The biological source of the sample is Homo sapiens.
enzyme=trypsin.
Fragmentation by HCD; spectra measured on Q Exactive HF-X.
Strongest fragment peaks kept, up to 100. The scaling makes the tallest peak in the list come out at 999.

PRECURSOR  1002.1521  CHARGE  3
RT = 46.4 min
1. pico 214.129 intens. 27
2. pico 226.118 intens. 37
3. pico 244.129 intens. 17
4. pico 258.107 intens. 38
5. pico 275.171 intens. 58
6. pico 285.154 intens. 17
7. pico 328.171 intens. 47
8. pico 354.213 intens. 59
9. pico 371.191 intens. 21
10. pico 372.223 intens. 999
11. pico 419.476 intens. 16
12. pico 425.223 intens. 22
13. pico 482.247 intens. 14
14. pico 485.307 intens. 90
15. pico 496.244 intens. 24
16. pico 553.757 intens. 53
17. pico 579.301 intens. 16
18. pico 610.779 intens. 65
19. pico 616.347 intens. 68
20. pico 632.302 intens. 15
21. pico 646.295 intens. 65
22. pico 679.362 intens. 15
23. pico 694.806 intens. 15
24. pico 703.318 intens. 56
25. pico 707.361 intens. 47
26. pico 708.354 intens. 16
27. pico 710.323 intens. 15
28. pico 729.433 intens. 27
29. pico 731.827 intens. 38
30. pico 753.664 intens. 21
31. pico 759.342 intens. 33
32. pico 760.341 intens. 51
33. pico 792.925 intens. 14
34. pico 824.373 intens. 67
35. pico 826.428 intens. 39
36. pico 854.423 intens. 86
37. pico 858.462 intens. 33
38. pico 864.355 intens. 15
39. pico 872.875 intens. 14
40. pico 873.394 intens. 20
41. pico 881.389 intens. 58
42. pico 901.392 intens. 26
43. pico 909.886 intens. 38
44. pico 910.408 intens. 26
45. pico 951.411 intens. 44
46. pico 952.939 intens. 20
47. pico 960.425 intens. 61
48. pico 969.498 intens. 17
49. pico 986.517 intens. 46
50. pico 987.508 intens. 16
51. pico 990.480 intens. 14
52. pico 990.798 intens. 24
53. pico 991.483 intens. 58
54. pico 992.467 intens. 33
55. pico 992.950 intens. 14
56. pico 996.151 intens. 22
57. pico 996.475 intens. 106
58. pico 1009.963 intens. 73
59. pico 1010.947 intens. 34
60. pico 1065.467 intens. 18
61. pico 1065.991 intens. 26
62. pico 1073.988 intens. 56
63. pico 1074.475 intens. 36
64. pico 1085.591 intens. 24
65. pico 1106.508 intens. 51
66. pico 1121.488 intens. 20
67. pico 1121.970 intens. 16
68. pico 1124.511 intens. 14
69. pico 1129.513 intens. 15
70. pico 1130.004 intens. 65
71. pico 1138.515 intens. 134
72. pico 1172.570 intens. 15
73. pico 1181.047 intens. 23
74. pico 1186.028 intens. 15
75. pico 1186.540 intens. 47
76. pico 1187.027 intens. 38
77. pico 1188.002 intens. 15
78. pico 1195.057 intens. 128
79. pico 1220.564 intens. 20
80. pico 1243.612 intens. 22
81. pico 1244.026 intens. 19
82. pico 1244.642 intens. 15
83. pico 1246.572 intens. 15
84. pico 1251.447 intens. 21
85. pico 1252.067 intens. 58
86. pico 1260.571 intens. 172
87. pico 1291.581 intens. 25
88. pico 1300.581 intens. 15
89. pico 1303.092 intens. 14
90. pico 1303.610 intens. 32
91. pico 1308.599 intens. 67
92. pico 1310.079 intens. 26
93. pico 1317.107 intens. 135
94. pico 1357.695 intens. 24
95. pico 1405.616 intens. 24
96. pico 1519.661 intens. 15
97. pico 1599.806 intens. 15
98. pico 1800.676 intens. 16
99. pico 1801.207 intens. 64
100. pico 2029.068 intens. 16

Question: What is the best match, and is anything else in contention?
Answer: GRGGPPGQFHDNANGGQNGTVQEIMIPAGK - 0.99

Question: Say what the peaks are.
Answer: 214.13 is b2, 226.12 is int PAG, 258.11 is int QE, 275.17 is y3, 328.17 is b4, 354.21 is y4-H2O, 371.19 is int QEI, 372.22 is y4, 425.22 is b5, 485.31 is y5, 496.24 is b10 2+, 553.76 is b11 2+, 579.30 is b7, 610.78 is b12 2+, 616.35 is y6, 646.30 is b13 2+, 679.36 is y13 2+, 694.81 is b14-NH3 2+, 703.32 is b14 2+, 707.36 is b8, 729.43 is y7, 731.83 is b15 2+, 760.34 is b16 2+, 824.37 is b17 2+, 826.43 is a9, 854.42 is b9, 858.46 is y8, 872.88 is b18-NH3 2+, 881.39 is b18 2+, 901.39 is b19-NH3 2+, 951.41 is b20-H2O 2+, 960.43 is b20 2+, 969.50 is y9-NH3, 986.52 is y9, 991.48 is b10, 996.15 is precursor-H2O 3+, 996.48 is precursor-NH3 3+, 1009.96 is b21 2+, 1065.47 is b22-NH3 2+, 1073.99 is b22 2+, 1085.59 is y10, 1106.51 is b11, 1129.51 is b23-H2O 2+, 1130.00 is b23-NH3 2+, 1138.52 is b23 2+, 1186.03 is b24-H2O 2+, 1186.54 is b24-NH3 2+, 1195.06 is b24 2+, 1220.56 is b12, 1252.07 is b25-NH3 2+, 1260.57 is b25 2+, 1291.58 is b13, 1308.60 is b26-NH3 2+, 1317.11 is b26 2+, 1357.70 is y13, 1405.62 is b14, 1519.66 is b16, 1599.81 is y16

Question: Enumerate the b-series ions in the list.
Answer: b2, b4, b5, b7, b8, b9, b10, b11, b12, b13, b14, b15, b16, b17, b18, b20, b21, b22, b23, b24, b25 and b26.

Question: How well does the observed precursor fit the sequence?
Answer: Referenced to the computed m/z of 1002.1529, the error is -0.8 ppm.

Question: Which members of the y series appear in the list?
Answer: y3, y4, y5, y6, y7, y8, y9, y10, y13 and y16.

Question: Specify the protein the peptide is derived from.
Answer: Far upstream element-binding protein 2 (KHSRP, Q92945), residues 215 to 244.